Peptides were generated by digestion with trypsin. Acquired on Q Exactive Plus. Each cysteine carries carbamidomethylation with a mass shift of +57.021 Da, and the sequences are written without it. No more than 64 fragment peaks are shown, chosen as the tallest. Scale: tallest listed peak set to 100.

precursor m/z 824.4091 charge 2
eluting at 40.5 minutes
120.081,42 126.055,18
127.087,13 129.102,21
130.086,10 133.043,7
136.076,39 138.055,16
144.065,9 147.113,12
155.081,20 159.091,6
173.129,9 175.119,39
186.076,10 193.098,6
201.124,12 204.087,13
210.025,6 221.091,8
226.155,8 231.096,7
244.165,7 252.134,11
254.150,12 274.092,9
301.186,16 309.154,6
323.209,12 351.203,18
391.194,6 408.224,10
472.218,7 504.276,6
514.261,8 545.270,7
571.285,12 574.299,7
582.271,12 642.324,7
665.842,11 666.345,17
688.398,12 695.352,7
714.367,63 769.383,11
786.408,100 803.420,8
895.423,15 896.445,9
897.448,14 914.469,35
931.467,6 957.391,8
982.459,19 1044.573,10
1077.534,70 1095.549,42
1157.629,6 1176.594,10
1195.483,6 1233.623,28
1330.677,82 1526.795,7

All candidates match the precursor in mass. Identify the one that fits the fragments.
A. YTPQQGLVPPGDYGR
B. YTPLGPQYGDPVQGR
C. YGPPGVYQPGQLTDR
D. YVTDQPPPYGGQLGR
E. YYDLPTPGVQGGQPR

YGPPGVYQPGQLTDR, choice C. The matched b and y ions number 1 for A, 1 for B, 14 for C, 1 for D and 2 for E.

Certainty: firm, 99%
Fragment matches:
786.408	y7
1330.677	y12
1077.534	y9
714.367	y13(2+)
175.119	y1
136.076	imm. Y
914.469	y8
1233.623	y11
155.081	internal-GP
351.203	internal-PPGV
666.345	y12(2+) isotope
897.448	y8-NH3
127.087	internal-GP-CO
571.285	b6
254.150	internal-PGV
252.134	internal-GPP
665.842	y12(2+)
769.383	y7-NH3
1176.594	y10
896.445	y8-H2O
221.091	b2
545.270	internal-PGVYQ
642.324	internal-PPGVYQ
472.218	b5
504.276	y4
309.154	internal-GPPG
193.098	a2
391.194	y3